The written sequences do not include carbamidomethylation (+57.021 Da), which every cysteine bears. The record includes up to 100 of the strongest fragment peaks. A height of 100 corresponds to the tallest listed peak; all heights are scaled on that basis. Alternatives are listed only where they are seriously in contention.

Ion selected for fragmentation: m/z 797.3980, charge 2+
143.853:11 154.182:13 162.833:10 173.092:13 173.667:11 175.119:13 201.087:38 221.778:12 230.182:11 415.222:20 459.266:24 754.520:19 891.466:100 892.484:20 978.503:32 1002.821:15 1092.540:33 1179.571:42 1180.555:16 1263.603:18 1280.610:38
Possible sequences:
- AEITSNSPTSFGQVR	0.99
Calculated mass: 1592.7794 Da; Error: +1.3 ppm; Bonds covered: 8 of 14; Residues whose order the peaks leave open: A1-E2, P8-F11, G12-V14
Matched peaks: y1 = 175.119, y4 = 459.266, y8 = 891.466, y9 = 978.503, y10 = 1092.540, y11 = 1179.571, y12 = 1280.610, b2 = 201.087, b4 = 415.222, y12-NH3 = 1263.603, a2 = 173.092

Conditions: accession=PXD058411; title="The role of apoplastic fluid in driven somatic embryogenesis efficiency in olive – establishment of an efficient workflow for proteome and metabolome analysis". Taxon: Olea europaea subsp. europaea. The study develops a workflow to analyse proteins and metabolites secreted by olive embryogenic cultures into their liquid conditioned medium, to explore factors affecting somatic embryogenesis competence. Secreted proteins were concentrated by lyophilization, precipitated, and identified by LC-MS/MS, while metabolites were profiled by NMR against fresh control medium. The sample: strain: cultivar Galega vulgar, embryogenic line; material: conditioned culture medium (secretome). The protein sample was treated with trypsin for digestion. Instrument used: Orbitrap Exploris 240.